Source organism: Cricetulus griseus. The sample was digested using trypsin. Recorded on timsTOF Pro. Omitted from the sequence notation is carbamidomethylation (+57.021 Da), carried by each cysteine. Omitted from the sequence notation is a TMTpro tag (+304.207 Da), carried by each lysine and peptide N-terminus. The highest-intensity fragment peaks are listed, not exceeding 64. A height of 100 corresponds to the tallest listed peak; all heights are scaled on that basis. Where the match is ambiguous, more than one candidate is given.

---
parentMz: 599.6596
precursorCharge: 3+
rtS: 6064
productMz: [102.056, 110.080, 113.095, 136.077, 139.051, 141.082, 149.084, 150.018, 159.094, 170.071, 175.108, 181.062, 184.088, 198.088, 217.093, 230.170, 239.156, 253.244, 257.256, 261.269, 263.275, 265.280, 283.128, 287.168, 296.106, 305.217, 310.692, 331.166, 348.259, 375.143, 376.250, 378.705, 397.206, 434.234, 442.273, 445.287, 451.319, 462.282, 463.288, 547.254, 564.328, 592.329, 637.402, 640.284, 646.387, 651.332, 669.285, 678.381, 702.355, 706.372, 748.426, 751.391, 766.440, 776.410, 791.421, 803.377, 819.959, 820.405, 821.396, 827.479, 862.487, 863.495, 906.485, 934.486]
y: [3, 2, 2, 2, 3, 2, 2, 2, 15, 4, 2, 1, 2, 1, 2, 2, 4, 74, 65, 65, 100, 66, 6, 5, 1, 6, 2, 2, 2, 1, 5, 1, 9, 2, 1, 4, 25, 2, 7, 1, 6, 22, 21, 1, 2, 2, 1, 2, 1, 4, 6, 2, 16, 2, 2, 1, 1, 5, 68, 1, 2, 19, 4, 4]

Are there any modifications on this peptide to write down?
No, there is none to report.

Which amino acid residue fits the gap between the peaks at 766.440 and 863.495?
The peaks are 97.055 apart, matching proline (P) with residue mass 97.053.

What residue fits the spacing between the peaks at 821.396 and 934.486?
The gap is 113.090, which matches leucine or isoleucine (L/I), residue mass 113.084.

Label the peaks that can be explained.
451.319 is y(1) +K, 637.402 is y(2) +W, 766.440 is y(3) +E, 863.495 is y(4) +P, 376.250 is b(1) +A, 463.288 is b(2) +S, 592.329 is b(3) +E, 706.372 is b(4) +N, 821.396 is b(5) +D, 934.486 is b(6) +L, 310.692 is y(2)-NH3++, 748.426 is y(3)-H2O, 702.355 is y(9)-H2O++, 803.377 is b(5)-H2O, 348.259 is a(1), 564.328 is a(3), 906.485 is a(6), 102.056 is Imm-E, 159.094 is Imm-W, 305.217 is whole tag

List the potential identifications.
ASENDLPEWK (confident)

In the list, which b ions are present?
b1, b2, b3, b4, b5 and b6.

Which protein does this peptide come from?
Ran-specific GTPase-activating protein (H671_4g12087, A0A061I7C8), residues 77 to 86 (shared; other genes: 2).